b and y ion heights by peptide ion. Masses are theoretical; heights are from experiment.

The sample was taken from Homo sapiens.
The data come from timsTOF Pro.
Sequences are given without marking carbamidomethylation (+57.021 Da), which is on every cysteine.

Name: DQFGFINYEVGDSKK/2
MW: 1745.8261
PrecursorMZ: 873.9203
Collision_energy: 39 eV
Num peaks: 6
244.093 91 b2+
448.183 88 b4+
534.288 100 y5+
762.399 56 y7+
925.463 76 y8+
1039.505 70 y9+

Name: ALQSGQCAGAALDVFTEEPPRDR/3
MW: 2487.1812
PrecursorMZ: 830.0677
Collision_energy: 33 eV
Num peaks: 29
290.146 22 y2+
313.187 28 b3+
385.201 39 y6++
400.219 46 b4+
446.247 24 y3+
457.241 36 b5+
573.781 28 y9++
585.299 50 b6+
623.315 19 y10++
640.353 22 y5+
737.370 38 y12++
745.330 23 b7+
769.395 32 y6+
772.889 30 y13++
808.407 33 y14++
816.367 53 b8+
836.918 46 y15++
872.437 30 y16++
873.388 19 b9+
944.425 15 b10+
952.452 29 y17++
999.485 40 y8+
1016.481 31 y18++
1044.992 26 y19++
1088.508 100 y20++
1128.547 13 b12+
1146.554 24 y9+
1152.537 77 y21++
1245.622 18 y10+

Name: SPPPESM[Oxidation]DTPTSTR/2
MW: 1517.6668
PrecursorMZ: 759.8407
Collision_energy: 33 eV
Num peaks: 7
561.299 36 y5+
662.347 41 y6+
777.374 32 y7+
857.335 72 b8+
1011.441 100 y9+
1237.536 24 y11+
1334.589 5 y12+

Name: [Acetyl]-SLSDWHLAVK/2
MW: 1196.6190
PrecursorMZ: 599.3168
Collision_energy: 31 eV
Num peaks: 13
317.218 75 y3+
330.166 87 b3+
430.302 59 y4+
445.193 47 b4+
567.361 39 y5+
631.272 38 b5+
753.441 72 y6+
768.331 35 b6+
868.468 33 y7+
881.415 43 b7+
952.452 60 b8+
955.500 100 y8+
1051.521 25 b9+

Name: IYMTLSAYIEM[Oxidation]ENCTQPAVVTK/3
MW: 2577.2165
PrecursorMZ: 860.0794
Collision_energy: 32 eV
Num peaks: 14
517.334 53 y5+
614.387 40 y6+
623.808 44 y11++
697.326 66 y12++
709.359 14 b6+
761.847 77 y13++
818.389 31 y14++
943.459 50 b8+
1003.524 100 y9+
1035.498 37 y18++
1056.543 47 b9+
1185.586 59 b10+
1393.645 16 y12+
1522.688 33 y13+

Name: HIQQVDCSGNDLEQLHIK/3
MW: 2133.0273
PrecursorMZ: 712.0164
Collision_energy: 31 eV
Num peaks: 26
260.197 25 y2+
361.185 67 b6++
397.256 25 y3+
440.766 50 y7++
498.280 16 y8++
507.267 35 b4+
510.340 4 y4+
606.336 33 b5+
627.762 100 b11++
638.398 63 y5+
707.343 38 y12++
721.363 63 b6+
764.857 27 y13++
767.441 33 y6+
814.391 66 y14++
869.397 45 b15++
880.525 46 y7+
881.393 20 b7+
968.425 29 b8+
995.552 28 y8+
1025.447 28 b9+
1109.595 39 y9+
1139.490 24 b10+
1166.616 18 y10+
1253.648 34 y11+
1413.679 21 y12+

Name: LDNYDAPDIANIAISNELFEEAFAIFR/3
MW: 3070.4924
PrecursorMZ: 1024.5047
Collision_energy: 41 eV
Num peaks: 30
322.187 79 y2+
343.161 29 b3+
435.271 71 y3+
491.753 33 y8++
506.225 41 b4+
506.309 84 y4+
565.287 56 y9++
621.251 36 b5+
653.377 58 y5+
686.351 62 y11++
692.289 21 b6+
724.414 100 y6+
743.372 39 y12++
786.888 43 y13++
789.341 5 b7+
843.430 64 y14++
853.457 83 y7+
878.949 60 y15++
904.368 62 b8+
982.499 46 y8+
992.512 48 y17++
1017.452 71 b9+
1084.573 32 y19++
1088.490 45 b10+
1129.568 86 y9+
1190.613 40 y21++
1202.532 36 b11+
1242.652 27 y10+
1315.616 52 b12+
1371.694 27 y11+